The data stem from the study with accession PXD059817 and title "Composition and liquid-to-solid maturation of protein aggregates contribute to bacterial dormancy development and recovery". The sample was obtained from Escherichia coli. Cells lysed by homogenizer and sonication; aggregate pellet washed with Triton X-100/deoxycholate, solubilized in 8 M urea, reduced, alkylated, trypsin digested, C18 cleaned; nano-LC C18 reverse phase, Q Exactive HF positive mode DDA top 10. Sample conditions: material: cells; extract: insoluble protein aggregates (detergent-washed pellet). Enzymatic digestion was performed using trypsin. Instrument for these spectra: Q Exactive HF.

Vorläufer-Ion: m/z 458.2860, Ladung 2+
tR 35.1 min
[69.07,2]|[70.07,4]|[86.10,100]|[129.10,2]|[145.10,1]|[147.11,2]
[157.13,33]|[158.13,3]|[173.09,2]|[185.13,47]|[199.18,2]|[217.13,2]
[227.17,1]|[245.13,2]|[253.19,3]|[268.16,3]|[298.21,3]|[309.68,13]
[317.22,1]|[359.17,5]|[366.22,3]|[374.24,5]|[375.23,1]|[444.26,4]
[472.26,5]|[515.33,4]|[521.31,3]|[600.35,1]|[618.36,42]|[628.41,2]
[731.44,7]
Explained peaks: 86.10 imm L/I; 185.13 b2; 618.36 y6; 157.13 a2; 309.68 y6^2; 731.44 y7; 374.24 y4; 70.07 imm P; 298.21 b3; 521.31 y5; 366.22 y7^2; 147.11 y1; 217.13 int PF-CO; 129.10 y1-H2O; 245.13 int PF; 317.22 y3
Possible peptides:
- ALIPFGGIK, probability 0.99
Mods: none; Formula: C45H74N10O10; Calculated monoisotopic mass: 914.5589 Da; Explained intensity: 87%; Backbone bonds with an ion: 6 of 8; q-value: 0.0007; From protein: Formate acetyltransferase 1 (pflB, P09373); Location: 109-117; Organism: Escherichia coli